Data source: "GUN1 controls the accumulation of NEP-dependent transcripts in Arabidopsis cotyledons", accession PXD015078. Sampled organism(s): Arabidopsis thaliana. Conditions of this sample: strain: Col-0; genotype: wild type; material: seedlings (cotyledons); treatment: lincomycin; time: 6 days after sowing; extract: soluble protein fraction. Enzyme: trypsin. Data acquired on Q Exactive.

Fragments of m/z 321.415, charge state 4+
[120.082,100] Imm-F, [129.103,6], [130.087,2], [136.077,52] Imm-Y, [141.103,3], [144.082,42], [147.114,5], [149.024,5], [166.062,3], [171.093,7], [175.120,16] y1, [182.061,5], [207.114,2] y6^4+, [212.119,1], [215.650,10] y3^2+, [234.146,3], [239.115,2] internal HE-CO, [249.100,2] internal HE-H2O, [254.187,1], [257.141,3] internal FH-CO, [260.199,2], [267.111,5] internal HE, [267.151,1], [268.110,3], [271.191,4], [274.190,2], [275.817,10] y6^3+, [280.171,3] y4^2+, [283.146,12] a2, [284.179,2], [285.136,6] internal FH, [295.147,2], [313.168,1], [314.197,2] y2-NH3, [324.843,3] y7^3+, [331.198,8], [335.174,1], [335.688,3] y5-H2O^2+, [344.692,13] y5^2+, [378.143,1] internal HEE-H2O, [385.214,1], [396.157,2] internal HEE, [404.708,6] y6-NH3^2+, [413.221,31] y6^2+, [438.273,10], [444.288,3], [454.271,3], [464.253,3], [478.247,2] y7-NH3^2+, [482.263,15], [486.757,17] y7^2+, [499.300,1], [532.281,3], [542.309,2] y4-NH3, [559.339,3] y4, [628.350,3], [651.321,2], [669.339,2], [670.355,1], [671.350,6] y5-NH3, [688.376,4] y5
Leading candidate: FYFHEEVRR
Match confidence: 99%
Alternatives: none close
Modifications: none | Formula: C60H83N17O15 | Bond coverage: 6 of 8 | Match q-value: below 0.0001 | Neutral mass: 1281.631 Da